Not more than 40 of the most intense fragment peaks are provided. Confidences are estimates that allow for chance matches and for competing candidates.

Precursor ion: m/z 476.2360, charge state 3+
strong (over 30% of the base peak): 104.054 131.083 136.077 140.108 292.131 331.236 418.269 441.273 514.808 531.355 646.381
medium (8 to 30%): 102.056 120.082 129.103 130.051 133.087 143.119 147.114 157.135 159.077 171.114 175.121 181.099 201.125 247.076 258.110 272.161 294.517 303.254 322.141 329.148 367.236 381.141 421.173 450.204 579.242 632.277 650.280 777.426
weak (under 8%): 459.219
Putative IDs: {"SAYQEAMDISK[Propionyl]K": "good, 90%"}
PTMs: propionylation on K11 | Precursor mass error: +3.6 ppm | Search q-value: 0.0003 | Protein match: 14-3-3 protein sigma (SFN, P31947) | Measured neutral mass: 1425.686 Da | Stretches of unproven order: S1-A2
Fragment matches: 102.056: imm. E; 104.054: imm. M; 129.103: y(1)-H2O; 131.083: a(2); 136.077: imm. Y; 147.114: y(1); 159.077: b(2); 201.125: y(3)-NH3++; 247.076: MD internal; 258.110: QE internal; 272.161: SK[Propionyl] internal; 292.131: YQ internal; 322.141: b(3); 329.148: QEA internal; 331.236: y(2); 418.269: y(3); 421.173: YQE internal; 450.204: b(4); 531.355: y(4); 579.242: b(5); 632.277: b(6)-H2O; 646.381: y(5); 650.280: b(6); 777.426: y(6)

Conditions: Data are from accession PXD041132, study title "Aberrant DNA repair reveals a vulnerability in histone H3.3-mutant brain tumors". Species of origin: Homo sapiens. Conditions of this sample: strain: U2OS; material: cells (histone gel bands from total extract). Digestion was done with trypsin. Fragmentation: HCD; instrument: Q Exactive HF.